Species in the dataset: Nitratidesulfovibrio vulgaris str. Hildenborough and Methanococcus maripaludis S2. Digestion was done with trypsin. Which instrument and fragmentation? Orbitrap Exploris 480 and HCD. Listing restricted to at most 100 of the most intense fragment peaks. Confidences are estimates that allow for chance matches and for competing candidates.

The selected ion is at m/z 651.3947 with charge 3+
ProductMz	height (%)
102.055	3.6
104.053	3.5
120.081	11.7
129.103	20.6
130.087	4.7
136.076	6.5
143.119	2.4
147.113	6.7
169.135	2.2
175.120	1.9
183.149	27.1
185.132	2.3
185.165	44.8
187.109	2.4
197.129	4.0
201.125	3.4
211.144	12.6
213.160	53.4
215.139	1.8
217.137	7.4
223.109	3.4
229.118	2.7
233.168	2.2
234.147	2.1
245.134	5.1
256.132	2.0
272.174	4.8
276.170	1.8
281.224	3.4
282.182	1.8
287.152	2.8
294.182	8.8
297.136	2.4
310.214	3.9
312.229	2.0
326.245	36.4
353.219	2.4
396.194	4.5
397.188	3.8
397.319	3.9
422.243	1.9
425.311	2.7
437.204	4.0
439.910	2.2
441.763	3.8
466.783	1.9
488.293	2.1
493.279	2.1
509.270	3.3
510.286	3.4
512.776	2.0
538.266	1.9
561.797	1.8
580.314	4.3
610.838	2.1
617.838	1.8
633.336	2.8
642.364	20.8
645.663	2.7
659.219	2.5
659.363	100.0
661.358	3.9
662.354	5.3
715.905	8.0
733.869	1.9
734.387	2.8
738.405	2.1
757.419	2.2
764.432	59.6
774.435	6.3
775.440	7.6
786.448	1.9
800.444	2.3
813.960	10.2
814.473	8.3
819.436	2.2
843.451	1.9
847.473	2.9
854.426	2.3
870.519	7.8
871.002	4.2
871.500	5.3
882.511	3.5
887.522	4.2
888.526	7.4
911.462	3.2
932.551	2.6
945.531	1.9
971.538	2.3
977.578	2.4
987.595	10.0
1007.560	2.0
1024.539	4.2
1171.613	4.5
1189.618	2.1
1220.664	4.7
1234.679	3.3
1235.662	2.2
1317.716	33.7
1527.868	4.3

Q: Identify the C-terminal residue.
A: K = lysine.

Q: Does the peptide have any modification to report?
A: No, nothing to report.

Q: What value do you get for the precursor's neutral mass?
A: With 1.00728 as the proton mass, (m/z − 1.00728) × 3 = 1951.162 Da.

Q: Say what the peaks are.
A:
147.113 → y1 +K
294.182 → y2 +F
977.578 → y8
1220.664 → y10 +NE
610.838 → y10++
1317.716 → y11 +P
659.363 → y11++
715.905 → y12++ +I
1527.868 → y13 +P
764.432 → y13++
813.960 → y14++ +V
213.160 → b2 +IV
326.245 → b3 +L
425.311 → b4 +V
129.103 → y1-H2O
130.087 → y1-NH3
276.170 → y2-H2O
185.165 → a2
397.319 → a4
169.135 → int VP-CO
183.149 → int PI-CO
197.129 → int VP
211.144 → int PI
310.214 → int LVP
312.229 → int VLV
422.243 → int PIPN
102.055 → imm. E
120.081 → imm. F

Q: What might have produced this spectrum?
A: IVLVPIPNETARLEIFK
How sure: 99%
Next best: none found

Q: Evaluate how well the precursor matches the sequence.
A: The calculated value is m/z 651.3908, and the resulting error is +6.0 ppm.

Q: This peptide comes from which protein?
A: CDC48 cell division cycle protein family member (MMP0176, Q6M0U2, Methanococcus maripaludis), residues 671 to 687.

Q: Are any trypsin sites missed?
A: It contains 1, located after R12.

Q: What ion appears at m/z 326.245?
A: Ion: b3. m/z: 326.245. Corresponds to the first 3 residues (IVL), charge 1+.